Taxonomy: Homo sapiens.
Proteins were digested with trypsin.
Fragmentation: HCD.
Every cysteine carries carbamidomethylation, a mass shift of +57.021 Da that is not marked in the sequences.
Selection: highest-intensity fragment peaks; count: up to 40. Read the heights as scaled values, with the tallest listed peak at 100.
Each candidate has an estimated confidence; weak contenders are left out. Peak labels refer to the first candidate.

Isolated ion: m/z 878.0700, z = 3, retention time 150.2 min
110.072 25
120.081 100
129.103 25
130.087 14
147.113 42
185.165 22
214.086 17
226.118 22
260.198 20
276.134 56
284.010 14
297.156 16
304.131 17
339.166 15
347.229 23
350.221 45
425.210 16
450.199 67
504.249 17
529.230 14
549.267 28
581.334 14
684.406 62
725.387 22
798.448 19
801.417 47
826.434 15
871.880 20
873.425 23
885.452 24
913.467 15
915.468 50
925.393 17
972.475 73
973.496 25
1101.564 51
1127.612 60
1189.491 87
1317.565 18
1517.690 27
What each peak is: 147.113 [y1 +K], 260.198 [y2 +I], 347.229 [y3 +S], 581.334 [y5 +SF], 725.387 [y7 +GS], 1189.491 [y11], 1317.565 [y12 +Q], 450.199 [b4], 549.267 [b5 +V], 129.103 [y1-H2O], 130.087 [y1-NH3], 304.131 [b3-H2O], 873.425 [b8-NH3], 297.156 [internal-PQA], 120.081 [F immonium]
Rank 1: SSFQVLNNPQAQQGCSCGSSFSIK via the M+1 peak
Match confidence: tentative
Next best: SSFQVLNNPQ(deam)AQQGCSCGSSFSIK (doubtful); SSFQVLNNPQAQ(deam)QGCSCGSSFSIK (doubtful)
Protein: Iron-sulfur cluster assembly 2 homolog, mitochondrial (ISCA2, Q86U28)